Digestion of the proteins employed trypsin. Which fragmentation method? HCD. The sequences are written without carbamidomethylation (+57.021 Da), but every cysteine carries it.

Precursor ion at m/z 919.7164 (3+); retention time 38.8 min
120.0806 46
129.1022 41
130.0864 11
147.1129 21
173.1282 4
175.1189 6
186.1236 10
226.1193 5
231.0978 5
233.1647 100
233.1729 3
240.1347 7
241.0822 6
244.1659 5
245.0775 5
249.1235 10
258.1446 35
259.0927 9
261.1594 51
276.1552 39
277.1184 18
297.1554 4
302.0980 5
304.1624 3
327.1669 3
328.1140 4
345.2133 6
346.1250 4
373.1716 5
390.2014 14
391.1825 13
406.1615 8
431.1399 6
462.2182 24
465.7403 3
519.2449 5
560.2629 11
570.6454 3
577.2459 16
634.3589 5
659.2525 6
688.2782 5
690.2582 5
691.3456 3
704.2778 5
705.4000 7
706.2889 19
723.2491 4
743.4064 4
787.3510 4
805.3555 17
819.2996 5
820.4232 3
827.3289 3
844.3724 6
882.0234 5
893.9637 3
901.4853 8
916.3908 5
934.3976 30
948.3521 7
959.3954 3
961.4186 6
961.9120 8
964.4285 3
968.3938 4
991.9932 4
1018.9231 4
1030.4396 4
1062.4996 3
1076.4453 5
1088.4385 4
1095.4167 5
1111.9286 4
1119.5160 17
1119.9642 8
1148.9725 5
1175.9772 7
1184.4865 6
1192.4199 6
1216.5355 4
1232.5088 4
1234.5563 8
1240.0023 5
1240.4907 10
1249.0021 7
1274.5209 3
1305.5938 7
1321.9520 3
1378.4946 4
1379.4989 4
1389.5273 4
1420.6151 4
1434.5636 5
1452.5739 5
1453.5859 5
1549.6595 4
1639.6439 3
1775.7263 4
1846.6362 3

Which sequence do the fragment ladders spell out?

Precursor (3+) at m/z 919.7164: neutral mass 2756.127 Da.

Starting from water plus a proton (19.018), the y series reads from the C-terminus:
y1 147.1129: +128.0951 = K
y2 276.1552: +129.0423 = E
y3 391.1825: +115.0273 = D
y4 462.2182: +71.0357 = A
y5 577.2459: +115.0277 = D
y6 706.2889: +129.0430 = E
y7 805.3555: +99.0666 = V
y8 934.3976: +129.0421 = E
y9 1062.4996: +128.1020 = K
y10 1119.5160: +57.0164 = G
y11 1234.5563: +115.0403 = D
y12 1305.5938: +71.0375 = A
y13 1420.6151: +115.0213 = D
y14 1549.6595: +129.0444 = E
Final y -> MH+: 1207.48 = a gap (residues unknown)

Starting from a proton (1.007), the b series reads from the N-terminus:
b2 261.1594: +260.1521 = possibly F + L/I
b3 390.2014: +129.0420 = E
b4 519.2449: +129.0435 = E
b(n) 964.4285: +445.1836 = a gap (residues unknown)
b(n) 1452.5739: +488.1454 = a gap (residues unknown)

The complement of y 1549.6595 lies 244.05 from b 964.4285: possibly D + E

Combined: [gap 260.1521]EE[gap 445.1836][gap 244.05]EDADGKEVEDADEK. These steps give only the mass of each gap.

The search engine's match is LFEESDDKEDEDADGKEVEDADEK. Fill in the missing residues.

260.1521 Da is LF, whose residues add up to 260.152.
445.1836 Da is SDDK, whose residues add up to 445.181.
244.05 Da is ED, whose residues add up to 244.070.
Calculated mass 2756.131 Da; observed 2756.127 Da.

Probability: 99%
Fragment matches:
mz,ion
147.1129,y1
276.1552,y2
391.1825,y3
462.2182,y4
577.2459,y5
706.2889,y6
805.3555,y7
934.3976,y8
1062.4996,y9
1119.5160,y10
560.2629,y10^2
1234.5563,y11
1305.5938,y12
1420.6151,y13
1549.6595,y14
961.4186,y17^2
1018.9231,y18^2
1076.4453,y19^2
1119.9642,y20^2
1184.4865,y21^2
1249.0021,y22^2
882.0234,y23^3
261.1594,b2
390.2014,b3
519.2449,b4
964.4285,b8
1452.5739,b12
129.1022,y1-H2O
130.0864,y1-NH3
258.1446,y2-H2O
373.1716,y3-H2O
688.2782,y6-H2O
787.3510,y7-H2O
916.3908,y8-H2O
1216.5355,y11-H2O
1775.7263,y16-H2O
1175.9772,y21-NH3^2
1240.0023,y22-H2O^2
1240.4907,y22-NH3^2
1434.5636,b12-H2O
968.3938,b17-NH3^2
1232.5088,b22-H2O^2
233.1647,a2
186.1236,internal-GK
231.0978,internal-EE-CO
241.0822,internal-EE-H2O
245.0775,internal-ED
249.1235,internal-FE-CO
259.0927,internal-EE
277.1184,internal-FE
302.0980,internal-DAD
328.1140,internal-EES-H2O
346.1250,internal-EES
406.1615,internal-FEE
431.1399,internal-DEDA
120.0806,F immonium
961.9120,y17^2 M+1
1453.5859,b12 M+1